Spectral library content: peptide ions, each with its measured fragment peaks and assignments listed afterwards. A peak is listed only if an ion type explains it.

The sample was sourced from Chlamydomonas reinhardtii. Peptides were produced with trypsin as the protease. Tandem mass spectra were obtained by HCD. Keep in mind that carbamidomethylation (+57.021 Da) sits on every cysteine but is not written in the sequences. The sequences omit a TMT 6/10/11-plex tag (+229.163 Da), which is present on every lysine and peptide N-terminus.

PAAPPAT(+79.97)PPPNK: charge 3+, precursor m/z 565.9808
  167.117:53 = int(PP-CO)
  195.112:79 = int(PP)
  230.169:647 = cleaved tag
  294.188:437 = y3++
  342.714:564 = y4++
  370.263:26 = a2
  376.274:217 = y1
  391.240:110 = y5++
  398.258:216 = b2
  432.758:27 = y6-H3PO4++
  441.300:99 = a3
  469.295:995 = b3
  490.316:415 = y2
  587.369:999 = y3
  667.396:28 = y4-NH3
  684.421:473 = y4
  706.441:27 = a6
  734.435:74 = b6
  781.471:48 = y5
  817.471:144 = b7-H3PO4
P(correct): 99%